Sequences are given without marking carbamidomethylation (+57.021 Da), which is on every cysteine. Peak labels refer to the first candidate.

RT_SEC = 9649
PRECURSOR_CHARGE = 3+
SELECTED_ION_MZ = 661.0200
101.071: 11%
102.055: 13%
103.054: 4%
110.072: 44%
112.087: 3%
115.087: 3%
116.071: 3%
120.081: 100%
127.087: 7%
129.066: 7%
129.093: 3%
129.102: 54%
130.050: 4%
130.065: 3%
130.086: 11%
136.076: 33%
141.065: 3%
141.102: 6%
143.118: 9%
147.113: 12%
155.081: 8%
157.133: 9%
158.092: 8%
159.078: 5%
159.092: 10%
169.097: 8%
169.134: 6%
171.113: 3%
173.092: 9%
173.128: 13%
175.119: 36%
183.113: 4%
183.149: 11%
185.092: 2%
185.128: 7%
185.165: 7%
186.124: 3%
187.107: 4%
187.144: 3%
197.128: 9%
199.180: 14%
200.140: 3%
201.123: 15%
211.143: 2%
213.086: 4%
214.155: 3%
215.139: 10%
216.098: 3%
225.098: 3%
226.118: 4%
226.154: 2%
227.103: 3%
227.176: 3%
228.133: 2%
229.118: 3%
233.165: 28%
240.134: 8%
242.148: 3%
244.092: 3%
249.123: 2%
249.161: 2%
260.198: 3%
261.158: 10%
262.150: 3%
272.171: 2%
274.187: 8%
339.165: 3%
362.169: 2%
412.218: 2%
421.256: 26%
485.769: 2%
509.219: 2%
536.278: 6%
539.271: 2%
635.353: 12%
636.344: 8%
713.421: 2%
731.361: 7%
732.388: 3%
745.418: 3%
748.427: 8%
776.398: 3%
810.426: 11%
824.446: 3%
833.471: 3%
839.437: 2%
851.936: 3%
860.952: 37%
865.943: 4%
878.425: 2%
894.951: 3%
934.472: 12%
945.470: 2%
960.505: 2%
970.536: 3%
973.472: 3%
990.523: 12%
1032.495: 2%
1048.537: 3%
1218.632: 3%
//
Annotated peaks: {"120.08": "imm(F)", "860.95": "y16²⁺", "175.12": "y1", "233.17": "a2", "421.26": "y3", "635.35": "y5", "934.47": "y17²⁺", "990.52": "y9", "810.43": "y15²⁺", "261.16": "b2", "158.09": "y1-NH3", "274.19": "y2", "748.43": "y6", "536.28": "y4", "851.94": "y16-H2O²⁺", "112.09": "imm(R-NH3)", "1048.54": "b10", "1218.63": "y11", "894.95": "b17-H2O²⁺", "362.17": "int(VDF)"}
Proposed peptides:
* IFTGSTRLDGNAIVDFVR: 99%
Modified residues: none
Chemical formula: C88H141N25O27
Error: -2.4 ppm
Share of listed intensity explained: 39%
Precursor neutral mass: 1980.038 Da

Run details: The sample was sourced from Homo sapiens. enzyme=trypsin. Fragmentation: HCD.